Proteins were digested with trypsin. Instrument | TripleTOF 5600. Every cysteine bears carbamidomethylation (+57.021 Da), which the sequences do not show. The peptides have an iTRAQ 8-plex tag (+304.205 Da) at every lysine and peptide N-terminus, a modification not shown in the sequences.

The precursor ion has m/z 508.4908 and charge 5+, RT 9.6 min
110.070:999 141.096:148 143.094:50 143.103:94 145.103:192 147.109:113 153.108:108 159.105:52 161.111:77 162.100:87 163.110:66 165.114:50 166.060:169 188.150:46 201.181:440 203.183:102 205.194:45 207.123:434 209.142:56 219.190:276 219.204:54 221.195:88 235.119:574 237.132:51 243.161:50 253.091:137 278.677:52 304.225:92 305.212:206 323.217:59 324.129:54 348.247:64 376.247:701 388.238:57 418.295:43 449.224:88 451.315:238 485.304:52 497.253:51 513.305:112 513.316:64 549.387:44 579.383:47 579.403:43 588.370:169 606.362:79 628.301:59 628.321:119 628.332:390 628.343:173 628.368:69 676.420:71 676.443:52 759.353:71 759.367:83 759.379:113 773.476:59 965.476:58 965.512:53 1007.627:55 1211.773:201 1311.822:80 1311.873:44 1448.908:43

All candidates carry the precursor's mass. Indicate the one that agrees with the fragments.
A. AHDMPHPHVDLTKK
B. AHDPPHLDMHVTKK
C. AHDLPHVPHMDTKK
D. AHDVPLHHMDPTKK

AHDMPHPHVDLTKK, option A.

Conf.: high, 99%
Fragment assignments:
* 110.070 = Imm-H
* 305.212 = intact tag
* 348.247 = a1
* 376.247 = b1
* 451.315 = y1
* 485.304 = a2
* 497.253 = b6(2+)
* 513.305 = b2
* 549.387 = y4(2+)
* 628.332 = b3
* 759.379 = b4
* 773.476 = y8(2+)
* 1311.822 = y6
* 1448.908 = y7